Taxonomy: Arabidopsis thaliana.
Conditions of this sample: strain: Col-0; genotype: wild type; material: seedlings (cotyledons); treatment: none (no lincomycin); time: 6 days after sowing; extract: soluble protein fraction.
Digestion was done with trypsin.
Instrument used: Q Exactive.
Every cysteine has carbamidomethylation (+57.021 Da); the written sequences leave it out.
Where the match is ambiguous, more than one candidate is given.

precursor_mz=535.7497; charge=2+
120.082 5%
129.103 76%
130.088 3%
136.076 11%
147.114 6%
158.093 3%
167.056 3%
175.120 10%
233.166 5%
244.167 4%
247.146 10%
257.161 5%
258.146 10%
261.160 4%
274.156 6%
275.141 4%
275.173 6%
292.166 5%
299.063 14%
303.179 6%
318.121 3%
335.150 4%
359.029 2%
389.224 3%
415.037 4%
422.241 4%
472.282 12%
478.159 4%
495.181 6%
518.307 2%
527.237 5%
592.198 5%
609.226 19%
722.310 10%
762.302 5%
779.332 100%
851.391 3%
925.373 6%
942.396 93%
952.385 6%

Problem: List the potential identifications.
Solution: KYGLNCCR
Reliability: 99%
Next best: none found

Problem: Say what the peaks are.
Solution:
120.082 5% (none)
129.103 76% (none)
130.088 3% (none)
136.076 11% (immonium Y)
147.114 6% (none)
158.093 3% (y1-NH3)
167.056 3% (none)
175.120 10% (y1)
233.166 5% (none)
244.167 4% (none)
247.146 10% (none)
257.161 5% (none)
258.146 10% (none)
261.160 4% (none)
274.156 6% (b2-H2O)
275.141 4% (b2-NH3)
275.173 6% (none)
292.166 5% (b2)
299.063 14% (none)
303.179 6% (none)
318.121 3% (y2-NH3)
335.150 4% (y2)
359.029 2% (none)
389.224 3% (none)
415.037 4% (none)
422.241 4% (none)
472.282 12% (none)
478.159 4% (y3-NH3)
495.181 6% (y3)
518.307 2% (none)
527.237 5% (parent-NH3++)
592.198 5% (y4-NH3)
609.226 19% (y4)
722.310 10% (y5)
762.302 5% (y6-NH3)
779.332 100% (y6)
851.391 3% (none)
925.373 6% (y7-NH3)
942.396 93% (y7)
952.385 6% (none)